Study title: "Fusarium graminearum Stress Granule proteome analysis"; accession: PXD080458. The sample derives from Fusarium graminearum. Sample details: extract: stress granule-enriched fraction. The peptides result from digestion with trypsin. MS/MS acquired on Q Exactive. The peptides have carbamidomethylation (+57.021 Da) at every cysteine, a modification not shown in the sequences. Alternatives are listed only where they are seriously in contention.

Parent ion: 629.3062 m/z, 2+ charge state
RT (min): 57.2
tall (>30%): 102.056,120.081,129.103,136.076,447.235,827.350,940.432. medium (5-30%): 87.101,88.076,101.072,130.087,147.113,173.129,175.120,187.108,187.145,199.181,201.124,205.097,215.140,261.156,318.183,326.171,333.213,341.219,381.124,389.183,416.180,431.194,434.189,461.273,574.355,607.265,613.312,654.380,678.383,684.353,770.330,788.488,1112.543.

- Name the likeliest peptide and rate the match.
  FGILGYCWGGK [near certain]

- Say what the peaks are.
  F immonium = 120.081 | y7 = 827.350 | Y immonium = 136.076 | y1-H2O = 129.103 | y8 = 940.432 | y4 = 447.235 | y3 = 261.156 | b3 = 318.183 | b2 = 205.097 | y1 = 147.113 | internal GILG = 341.219 | y5 = 607.265 | y6 = 770.330 | internal GYC = 381.124 | y1-NH3 = 130.087 | y2-NH3 = 187.108

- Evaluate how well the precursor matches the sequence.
  By calculation the m/z is 629.3079, which means an error of -2.7 ppm.

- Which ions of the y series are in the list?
  y1, y3, y4, y5, y6, y7 and y8.

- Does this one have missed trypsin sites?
  No missed sites.